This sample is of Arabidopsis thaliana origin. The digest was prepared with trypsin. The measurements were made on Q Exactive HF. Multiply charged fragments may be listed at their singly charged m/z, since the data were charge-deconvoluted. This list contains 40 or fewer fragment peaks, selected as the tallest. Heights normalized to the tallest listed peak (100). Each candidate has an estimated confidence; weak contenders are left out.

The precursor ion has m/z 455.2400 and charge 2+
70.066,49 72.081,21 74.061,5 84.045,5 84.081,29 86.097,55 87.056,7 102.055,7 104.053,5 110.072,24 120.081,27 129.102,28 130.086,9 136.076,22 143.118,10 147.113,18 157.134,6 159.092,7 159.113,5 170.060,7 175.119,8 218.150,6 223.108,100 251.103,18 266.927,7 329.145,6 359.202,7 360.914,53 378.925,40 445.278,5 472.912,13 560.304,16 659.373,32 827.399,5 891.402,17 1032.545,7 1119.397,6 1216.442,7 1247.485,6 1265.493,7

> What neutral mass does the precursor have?
Neutral mass: 908.465 Da; formula: (m/z − 1.00728) × 2.

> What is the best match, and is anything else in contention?
SYVDNLAK
Posterior probability: 0.99
Runners-up: -

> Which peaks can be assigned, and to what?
{"223.108": "a2", "86.097": "imm. L/I", "659.373": "y6", "84.081": "imm. K-NH3", "129.102": "y1-H2O", "136.076": "imm. Y", "72.081": "imm. V", "147.113": "y1", "251.103": "b2", "560.304": "y5", "130.086": "y1-NH3", "87.056": "imm. N", "218.150": "y2", "329.145": "int(VDN)", "445.278": "y4"}